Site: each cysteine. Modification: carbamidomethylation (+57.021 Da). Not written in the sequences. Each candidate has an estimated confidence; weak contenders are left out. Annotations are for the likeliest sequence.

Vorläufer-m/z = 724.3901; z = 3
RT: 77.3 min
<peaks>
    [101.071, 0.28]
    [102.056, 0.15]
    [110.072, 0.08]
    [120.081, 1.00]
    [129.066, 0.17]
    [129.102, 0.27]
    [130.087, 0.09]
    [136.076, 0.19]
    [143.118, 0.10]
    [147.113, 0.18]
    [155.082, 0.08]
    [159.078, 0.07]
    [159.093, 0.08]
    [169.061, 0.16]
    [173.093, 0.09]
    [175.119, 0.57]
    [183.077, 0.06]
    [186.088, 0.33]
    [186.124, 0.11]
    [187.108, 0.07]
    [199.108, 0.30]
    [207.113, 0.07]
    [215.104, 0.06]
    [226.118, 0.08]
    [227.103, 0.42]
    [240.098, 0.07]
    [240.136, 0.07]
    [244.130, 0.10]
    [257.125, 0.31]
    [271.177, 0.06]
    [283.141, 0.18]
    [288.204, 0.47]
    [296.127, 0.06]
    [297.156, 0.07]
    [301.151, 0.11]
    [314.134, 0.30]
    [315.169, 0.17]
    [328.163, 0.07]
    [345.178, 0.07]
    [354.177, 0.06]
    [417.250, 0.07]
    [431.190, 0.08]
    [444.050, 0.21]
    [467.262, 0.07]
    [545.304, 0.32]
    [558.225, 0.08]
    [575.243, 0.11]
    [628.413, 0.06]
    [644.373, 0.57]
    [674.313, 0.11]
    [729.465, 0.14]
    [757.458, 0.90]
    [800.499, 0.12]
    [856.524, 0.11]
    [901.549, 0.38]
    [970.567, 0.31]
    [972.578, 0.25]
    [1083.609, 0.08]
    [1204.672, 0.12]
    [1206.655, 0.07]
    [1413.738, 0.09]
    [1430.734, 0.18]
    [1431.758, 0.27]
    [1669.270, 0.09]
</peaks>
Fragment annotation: [(101.071, "imm(Q)"), (102.056, "imm(E)"), (120.081, "imm(F)"), (129.066, "internal AG"), (155.082, "internal AT-H2O"), (169.061, "b2-NH3"), (173.093, "internal AT"), (175.119, "y1"), (186.088, "b2"), (199.108, "internal PE-CO"), (226.118, "internal AAT-H2O"), (227.103, "internal PE"), (240.098, "b3-NH3"), (244.130, "internal AAT"), (257.125, "b3"), (271.177, "y2-NH3"), (288.204, "y2"), (296.127, "internal PES-H2O"), (301.151, "internal TAAG"), (314.134, "internal PES"), (315.169, "internal AATA"), (328.163, "b4"), (417.250, "y3"), (545.304, "y4"), (575.243, "internal PESFN"), (644.373, "y5"), (674.313, "internal PESFNV"), (757.458, "y6"), (856.524, "y7"), (970.567, "y8"), (1204.672, "y10"), (1413.738, "y12-NH3")]
Assignment: GQAATAAGIPESFNVLVQELR [99%]
Elemental formula: C95H155N27O31; Calculated mass: 2170.1382 Da; Mass error: +4.7 ppm; Matched intensity: 67%; Protein: DNA-directed RNA polymerase subunit beta (rpoB, A0AA87NM94); Protein positions: 1112-1132; Order not fixed by the main ion series: G1-Q2, T5-E11, S12-F13

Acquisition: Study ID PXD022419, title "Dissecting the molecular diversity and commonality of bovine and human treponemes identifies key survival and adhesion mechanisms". Experimental condition: material: cell pellet. The proteins underwent trypsin digestion. Acquired on Q Exactive.